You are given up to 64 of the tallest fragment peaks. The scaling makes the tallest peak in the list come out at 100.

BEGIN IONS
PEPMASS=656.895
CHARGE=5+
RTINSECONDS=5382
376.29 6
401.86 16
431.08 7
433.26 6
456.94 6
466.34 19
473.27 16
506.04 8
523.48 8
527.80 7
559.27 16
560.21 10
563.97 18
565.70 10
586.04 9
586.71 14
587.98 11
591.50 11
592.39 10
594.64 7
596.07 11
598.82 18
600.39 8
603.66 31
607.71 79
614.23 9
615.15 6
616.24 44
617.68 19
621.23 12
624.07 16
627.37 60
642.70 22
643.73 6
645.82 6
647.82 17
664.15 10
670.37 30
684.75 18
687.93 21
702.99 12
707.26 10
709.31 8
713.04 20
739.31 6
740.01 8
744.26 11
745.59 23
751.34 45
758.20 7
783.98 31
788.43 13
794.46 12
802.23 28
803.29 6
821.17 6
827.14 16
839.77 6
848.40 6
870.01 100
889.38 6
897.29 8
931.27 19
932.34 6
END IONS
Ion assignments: 376.29 = y1 +K[TMT6plex]; 433.26 = y2 +G; 758.20 = y8^2+; 839.77 = y9^2+ +Y; 897.29 = y10^2+ +D; 783.98 = y15^3+; 616.24 = b4; 802.23 = b5 +W; 931.27 = b6 +E; 687.93 = b10^2+; 744.26 = b11^2+ +L; 848.40 = y10-98^2+; 803.29 = b5 iso1; 932.34 = b6 iso1
Candidate: [TMT6plex]-AEGEWEDQEALDYFS[Phospho]DK[TMT6plex]ES[Phospho]GK[TMT6plex]
Est. probability: 0.95
Alternative assignments: none
PTMs: a TMT 6/10/11-plex tag on the N-terminus, phosphorylation on S15, a TMT 6/10/11-plex tag on K17, phosphorylation on S19 and a TMT 6/10/11-plex tag on K21
Formula: C129[13C]12H211N28[15N]3O54P2
Theoretical neutral mass: 3279.4507 Da
Share of listed intensity explained: 19%
Protein match: Bcl-2-associated transcription factor 1 (BCLAF1, Q9NYF8)
Neutral mass: 3279.439 Da
Residues the ladder does not order: A1-E4, D7-A10, F14-S19

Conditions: In terms of species, the sample is from Homo sapiens. Nuclear/cytosolic fractionation; LysC/trypsin digestion, TMT labelling and pooling, Fe-NTA phosphopeptide enrichment, high-pH reversed-phase fractionation (6 fractions); nanoLC on Accucore150 C18, Orbitrap Fusion Lumos, SPS-MS3 TMT. The sample: strain: HEK293T; material: cells; extract: phosphopeptide enrichment (Fe-NTA); fraction: 2. The proteins were cleaved with trypsin. Peptides were fragmented with CID and the spectra were recorded on Orbitrap Fusion Lumos. Fragment masses are of low resolution, good to about 0.5 m/z.